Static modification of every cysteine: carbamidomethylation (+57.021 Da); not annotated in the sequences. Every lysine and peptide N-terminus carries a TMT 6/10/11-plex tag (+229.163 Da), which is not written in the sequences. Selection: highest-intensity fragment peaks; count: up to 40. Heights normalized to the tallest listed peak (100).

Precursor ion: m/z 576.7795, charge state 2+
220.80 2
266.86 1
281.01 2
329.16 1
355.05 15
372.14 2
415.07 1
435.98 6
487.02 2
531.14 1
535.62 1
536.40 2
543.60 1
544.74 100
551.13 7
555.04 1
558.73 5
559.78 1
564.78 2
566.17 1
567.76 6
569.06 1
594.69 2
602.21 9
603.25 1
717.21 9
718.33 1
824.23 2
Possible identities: {"VSADDM(+15.99)NR": "98%"}
Mods: oxidation on M6; Molecular formula: C42[13C]4H78N13[15N]O18S; Intensity explained: 22%; Backbone bonds with an ion: 3 of 7; Protein match: T-complex protein 1 subunit eta (CCT7, P42943); Protein positions: 318-325; Taxon: Saccharomyces cerevisiae; Residues the ladder does not order: S2-D4, M6-R8
Peak annotations:
ion	m/z
y(3)+	435.98
y(4)+	551.13
y(7)+	824.23
b(4)+	602.21
b(5)+	717.21
precursor-H2O++	567.76
b(4)+ M+1	603.25
b(5)+ M+1	718.33

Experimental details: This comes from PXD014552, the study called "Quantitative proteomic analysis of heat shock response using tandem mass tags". Sample organism: Saccharomyces cerevisiae. Yeast proteome changes during the heat shock response were quantified with TMT 2-plex labelling to assess the precision of peptide-level quantitation using multinotch MS3. Each labelled mix combines two conditions, was fractionated by basic-pH reversed-phase chromatography, and was analysed as a series of fractions; three such experiments were run. Sample conditions: run type: fraction series; method: TMT 2-plex, multinotch SPS-MS3, Orbitrap Fusion; fraction: fraction 9. Expect fragment mass errors of up to 0.5 m/z.